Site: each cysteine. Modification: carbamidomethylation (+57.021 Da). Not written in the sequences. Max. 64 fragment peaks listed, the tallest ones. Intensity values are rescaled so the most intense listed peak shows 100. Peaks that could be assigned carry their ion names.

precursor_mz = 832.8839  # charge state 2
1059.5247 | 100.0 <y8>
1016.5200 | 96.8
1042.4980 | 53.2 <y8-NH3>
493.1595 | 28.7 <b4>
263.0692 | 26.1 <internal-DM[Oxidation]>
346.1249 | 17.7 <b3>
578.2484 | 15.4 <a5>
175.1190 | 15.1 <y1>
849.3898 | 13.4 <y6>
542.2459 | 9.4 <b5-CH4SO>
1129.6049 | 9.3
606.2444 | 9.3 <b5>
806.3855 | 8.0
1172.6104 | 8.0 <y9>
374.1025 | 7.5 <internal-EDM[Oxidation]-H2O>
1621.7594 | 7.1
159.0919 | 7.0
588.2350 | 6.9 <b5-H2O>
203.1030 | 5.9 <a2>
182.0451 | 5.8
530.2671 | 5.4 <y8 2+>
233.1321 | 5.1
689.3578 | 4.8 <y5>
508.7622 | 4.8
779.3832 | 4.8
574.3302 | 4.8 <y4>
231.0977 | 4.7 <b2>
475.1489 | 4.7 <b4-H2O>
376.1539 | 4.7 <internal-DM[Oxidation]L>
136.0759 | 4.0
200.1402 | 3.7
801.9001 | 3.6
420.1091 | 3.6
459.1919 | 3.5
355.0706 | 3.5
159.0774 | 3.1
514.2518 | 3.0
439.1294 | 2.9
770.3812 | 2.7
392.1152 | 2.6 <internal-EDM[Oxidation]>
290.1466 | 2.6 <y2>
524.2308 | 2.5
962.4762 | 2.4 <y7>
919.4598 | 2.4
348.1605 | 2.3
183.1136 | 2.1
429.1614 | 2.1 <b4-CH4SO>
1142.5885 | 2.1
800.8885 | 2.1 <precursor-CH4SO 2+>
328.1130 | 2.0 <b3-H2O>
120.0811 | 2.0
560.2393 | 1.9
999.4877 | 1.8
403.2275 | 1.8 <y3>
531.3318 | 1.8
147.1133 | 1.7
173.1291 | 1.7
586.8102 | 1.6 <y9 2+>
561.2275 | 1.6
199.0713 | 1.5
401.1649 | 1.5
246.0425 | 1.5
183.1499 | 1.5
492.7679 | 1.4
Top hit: TEDM[Oxidation]LPICDK[Carbamyl]LDR
Confidence: probable
Mods: oxidation on M4 and carbamylation on K10; Elemental formula: C67H113N19O26S2; Calculated mass: 1663.7546 Da; Error: -0.8 ppm; Matched intensity: 63%; Bond coverage: 11 of 12; Precursor neutral mass: 1663.753 Da; Order taken from the database: T1-E2

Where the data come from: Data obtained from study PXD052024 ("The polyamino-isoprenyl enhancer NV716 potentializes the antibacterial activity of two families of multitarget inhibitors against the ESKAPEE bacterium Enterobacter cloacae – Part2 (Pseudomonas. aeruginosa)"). Sampled organism(s): Pseudomonas aeruginosa BWHPSA046. The sample: strain: PAO1; material: total cell lysate; extract: streptavidin enrichment of desthiobiotin-clicked proteins. The proteins underwent trypsin digestion. Acquisition was done on Q Exactive Plus. These are deconvoluted peaks, so an ion of higher charge, the precursor included, can appear at its 1+ m/z.